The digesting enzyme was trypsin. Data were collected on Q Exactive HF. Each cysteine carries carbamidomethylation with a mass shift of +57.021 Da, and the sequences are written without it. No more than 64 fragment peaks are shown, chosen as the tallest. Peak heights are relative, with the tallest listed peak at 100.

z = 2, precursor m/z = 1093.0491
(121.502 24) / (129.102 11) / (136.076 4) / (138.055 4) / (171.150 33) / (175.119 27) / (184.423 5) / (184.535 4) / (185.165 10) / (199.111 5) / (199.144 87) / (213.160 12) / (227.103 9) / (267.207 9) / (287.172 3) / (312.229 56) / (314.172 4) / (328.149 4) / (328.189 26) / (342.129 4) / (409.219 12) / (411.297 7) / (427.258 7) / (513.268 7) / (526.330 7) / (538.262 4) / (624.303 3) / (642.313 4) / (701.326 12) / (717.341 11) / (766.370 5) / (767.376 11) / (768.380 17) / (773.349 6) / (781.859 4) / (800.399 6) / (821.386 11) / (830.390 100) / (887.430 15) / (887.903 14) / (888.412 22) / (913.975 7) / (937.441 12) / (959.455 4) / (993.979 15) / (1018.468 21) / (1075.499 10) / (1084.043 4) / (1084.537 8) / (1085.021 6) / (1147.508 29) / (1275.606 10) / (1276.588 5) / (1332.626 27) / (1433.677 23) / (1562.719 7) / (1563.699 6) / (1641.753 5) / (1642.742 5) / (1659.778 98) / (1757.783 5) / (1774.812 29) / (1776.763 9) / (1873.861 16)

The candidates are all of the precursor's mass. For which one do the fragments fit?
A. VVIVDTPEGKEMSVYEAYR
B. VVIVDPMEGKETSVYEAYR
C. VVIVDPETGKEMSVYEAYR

Answer: C

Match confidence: 99%
Ion assignments: 175.119 = y1+ | 409.219 = y3+ | 538.262 = y4+ | 701.326 = y5+ | 800.399 = y6+ | 887.430 = y7+ | 1018.468 = y8+ | 1147.508 = y9+ | 1275.606 = y10+ | 1332.626 = y11+ | 1433.677 = y12+ | 717.341 = y12++ | 1562.719 = y13+ | 781.859 = y13++ | 1659.778 = y14+ | 830.390 = y14++ | 1774.812 = y15+ | 887.903 = y15++ | 1873.861 = y16+ | 937.441 = y16++ | 993.979 = y17++ | 199.144 = b2+ | 312.229 = b3+ | 411.297 = b4+ | 773.349 = y13-NH3++ | 1641.753 = y14-H2O+ | 1642.742 = y14-NH3+ | 821.386 = y14-H2O++ | 1757.783 = y15-NH3+ | 171.150 = a2+ | 1084.043 = p-H2O++ | 1084.537 = p-NH3++ | 185.165 = internal VI-CO | 213.160 = internal VI | 227.103 = internal PE | 287.172 = internal TGK | 328.149 = internal PET | 328.189 = internal IVD | 342.129 = internal DPE | 427.258 = internal VIVD | 513.268 = internal PETGK | 642.313 = internal PETGKE | 136.076 = Y immonium | 888.412 = y15++ 13C